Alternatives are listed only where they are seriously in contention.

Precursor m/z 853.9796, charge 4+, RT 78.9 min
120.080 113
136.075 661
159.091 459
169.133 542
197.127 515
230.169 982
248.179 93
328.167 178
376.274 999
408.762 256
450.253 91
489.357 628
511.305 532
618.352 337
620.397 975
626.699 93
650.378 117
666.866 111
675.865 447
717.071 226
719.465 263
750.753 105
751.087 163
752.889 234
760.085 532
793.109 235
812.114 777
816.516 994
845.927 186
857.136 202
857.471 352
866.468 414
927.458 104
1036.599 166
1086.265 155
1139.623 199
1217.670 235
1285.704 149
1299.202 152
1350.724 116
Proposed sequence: [+229.1629]-GYVK[+229.1629]DVDDGLK[+229.1629]AAEEVGYPVMIK[+229.1629]
Certainty: confident
Precursor error: -7.1 ppm
Explained intensity: 84%
Bond coverage: 15 of 22
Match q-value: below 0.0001
Source protein: Acetyl-CoA carboxylase 1 (Acaca, Q5SWU9)
Organism: Mus musculus
Order not shown by the fragments: G1-Y2, V3-D5, V6-D7, G9-K11, A13-E14
Explained peaks: imm Y 136.075 | int(PV-CO) 169.133 | int(PV) 197.127 | cleaved tag 230.169 | int(PVM) 328.167 | y1 376.274 | y5^2+ 408.762 | b2 450.253 | y2 489.357 | b5^2+ 511.305 | b7^2+ 618.352 | y3 620.397 | b11^3+ 626.699 | b12^3+ 650.378 | b8-H2O^2+ 666.866 | b8^2+ 675.865 | b14^3+ 717.071 | y4 719.465 | b15^3+ 760.085 | b16^3+ 793.109 | b17^3+ 812.114 | y5 816.516 | b18^3+ 866.468 | y7 1036.599 | b15^2+ 1139.623 | b17^2+ 1217.670 | b18^2+ 1299.202 | b8 1350.724

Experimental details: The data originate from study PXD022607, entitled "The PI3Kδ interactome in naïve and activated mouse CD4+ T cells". The sample is from Mus musculus. Experimental condition: material: CD4+ T cell blasts; extract: streptavidin affinity purification; mixed: p110δ-AviTag vs control pull-down, unstimulated vs TCR-stimulated. Protease: trypsin. Spectra were acquired by HCD fragmentation; the instrument was Q Exactive Plus.